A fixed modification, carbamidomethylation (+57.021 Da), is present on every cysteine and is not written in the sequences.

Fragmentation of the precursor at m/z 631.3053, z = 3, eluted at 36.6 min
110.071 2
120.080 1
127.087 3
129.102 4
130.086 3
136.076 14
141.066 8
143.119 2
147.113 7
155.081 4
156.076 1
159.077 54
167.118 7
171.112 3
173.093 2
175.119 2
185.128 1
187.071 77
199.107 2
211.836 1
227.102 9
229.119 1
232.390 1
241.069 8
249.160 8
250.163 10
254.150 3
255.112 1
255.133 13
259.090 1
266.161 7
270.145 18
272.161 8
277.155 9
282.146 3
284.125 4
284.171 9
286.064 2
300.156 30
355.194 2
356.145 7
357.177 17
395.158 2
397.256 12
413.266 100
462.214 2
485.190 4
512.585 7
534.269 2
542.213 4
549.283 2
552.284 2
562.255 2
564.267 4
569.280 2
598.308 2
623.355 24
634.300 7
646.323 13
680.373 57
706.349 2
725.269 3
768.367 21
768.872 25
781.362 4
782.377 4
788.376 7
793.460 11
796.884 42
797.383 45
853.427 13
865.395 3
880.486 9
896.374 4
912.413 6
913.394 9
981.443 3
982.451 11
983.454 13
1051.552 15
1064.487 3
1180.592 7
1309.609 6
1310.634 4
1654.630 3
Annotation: 147.113 [y1+ +K], 284.171 [y2+ +H], 397.256 [y3+ +L], 623.355 [y5+ +PE], 680.373 [y6+ +G], 793.460 [y7+ +L], 880.486 [y8+ +S], 1051.552 [y10+ +GN], 1180.592 [y11+ +E], 768.367 [y14++ +PEE], 796.884 [y15++ +G], 853.427 [y16++ +L], 187.071 [b2+ +DA], 300.156 [b3+ +L], 357.177 [b4+ +G], 129.102 [y1-H2O+], 130.086 [y1-NH3+], 266.161 [y2-H2O+], 646.323 [y12-H2O++], 788.376 [y15-NH3++], 282.146 [b3-H2O+], 159.077 [a2+], 272.161 [a3+], 127.087 [GP-CO internal], 143.119 [LG-CO internal], 155.081 [GP internal], 171.112 [LG internal], 185.128 [AL internal], 199.107 [PE-CO internal], 227.102 [PE internal], 284.125 [GPE internal], 356.145 [PEE internal], 485.190 [PEEE internal], 542.213 [PEEEG internal], 110.071 [immonium H], 768.872 [y14++ isotope], 797.383 [y15++ isotope]
Hits:
1. DALGPEEEGNSLGPELHK, probability 99%
Precursor mass error: -1.0 ppm
Explained intensity: 63%
From protein: ATP-binding cassette sub-family C member 11 (ABCC11, Q96J66)
Taxon: Homo sapiens
Residues whose order the peaks leave open: D1-A2, P5-E7, G9-N10, P14-E15

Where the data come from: The sample material stems from Homo sapiens. Proteolytic enzyme: trypsin. Peptides were fragmented with HCD.